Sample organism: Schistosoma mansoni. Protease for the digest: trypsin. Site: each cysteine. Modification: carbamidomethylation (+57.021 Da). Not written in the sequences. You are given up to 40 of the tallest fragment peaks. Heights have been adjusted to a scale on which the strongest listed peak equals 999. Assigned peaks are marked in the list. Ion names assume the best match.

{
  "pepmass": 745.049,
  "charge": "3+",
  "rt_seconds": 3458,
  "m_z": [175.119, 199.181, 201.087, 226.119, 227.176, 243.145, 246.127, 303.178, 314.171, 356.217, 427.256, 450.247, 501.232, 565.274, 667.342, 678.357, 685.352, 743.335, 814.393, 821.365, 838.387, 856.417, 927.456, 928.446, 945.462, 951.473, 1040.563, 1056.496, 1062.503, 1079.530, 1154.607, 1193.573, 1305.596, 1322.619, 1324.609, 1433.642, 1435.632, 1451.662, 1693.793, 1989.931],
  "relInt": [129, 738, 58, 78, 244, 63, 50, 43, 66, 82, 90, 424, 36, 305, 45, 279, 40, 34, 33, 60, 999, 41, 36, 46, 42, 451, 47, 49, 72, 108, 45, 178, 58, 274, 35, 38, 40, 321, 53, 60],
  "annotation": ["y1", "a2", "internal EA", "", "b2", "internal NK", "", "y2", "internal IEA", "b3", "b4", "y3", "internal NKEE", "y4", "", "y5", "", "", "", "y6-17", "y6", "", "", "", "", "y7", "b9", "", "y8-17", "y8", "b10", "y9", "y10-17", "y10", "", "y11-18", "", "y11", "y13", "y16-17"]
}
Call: LIEALNKEENQLCIDFQR
Probability correct: 0.99
Modified residues: only the fixed ones | Calculated monoisotopic mass: 2232.1209 Da | Share of listed intensity explained: 90% | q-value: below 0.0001 | Precursor neutral mass: 2232.125 Da | Order taken from the database: N6-K7